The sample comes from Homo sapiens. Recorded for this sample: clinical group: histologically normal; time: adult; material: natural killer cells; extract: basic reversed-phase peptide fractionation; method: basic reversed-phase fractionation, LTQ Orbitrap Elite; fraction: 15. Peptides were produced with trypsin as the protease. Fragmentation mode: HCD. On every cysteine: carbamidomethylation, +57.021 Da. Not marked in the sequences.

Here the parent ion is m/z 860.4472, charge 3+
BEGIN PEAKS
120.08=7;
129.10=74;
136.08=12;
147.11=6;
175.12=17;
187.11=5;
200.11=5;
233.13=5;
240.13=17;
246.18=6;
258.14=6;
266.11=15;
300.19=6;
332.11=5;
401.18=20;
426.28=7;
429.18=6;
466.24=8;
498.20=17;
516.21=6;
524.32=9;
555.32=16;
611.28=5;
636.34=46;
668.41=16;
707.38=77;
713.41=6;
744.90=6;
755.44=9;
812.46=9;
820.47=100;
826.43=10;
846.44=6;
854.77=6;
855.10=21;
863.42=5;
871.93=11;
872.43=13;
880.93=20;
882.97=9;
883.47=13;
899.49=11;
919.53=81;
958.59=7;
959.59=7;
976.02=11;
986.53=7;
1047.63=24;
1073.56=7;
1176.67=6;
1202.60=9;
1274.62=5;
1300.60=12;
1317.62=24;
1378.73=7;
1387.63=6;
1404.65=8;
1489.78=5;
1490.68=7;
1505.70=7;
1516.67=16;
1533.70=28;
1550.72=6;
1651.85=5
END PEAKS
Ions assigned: 136.08: immonium Y | 175.12: y1 | 240.13: internal EK-18 | 258.14: internal EK | 332.11: internal SED | 466.24: y3 | 524.32: y9^2 | 636.34: y5 | 707.38: y6 | 820.47: y7 | 854.77: precursor-17^3 | 871.93: b16-17^2 | 872.43: b16-17^2 M+1 | 919.53: y8 | 1047.63: y9 | 1176.67: y10 | 1378.73: y12
Peptide call: (+42.01)-RILELSGSSSEDSEKVIAGLYQR
Confidence: high
Mods: acetylation on the N-terminus; From protein: DNA-dependent protein kinase catalytic subunit (PRKDC, P78527); Protein positions: 3358-3380; Taxon: Homo sapiens; Neutral mass: 2578.320 Da; Residues whose order the peaks leave open: R1-E11, D12-S13, G19-L20, Y21-Q22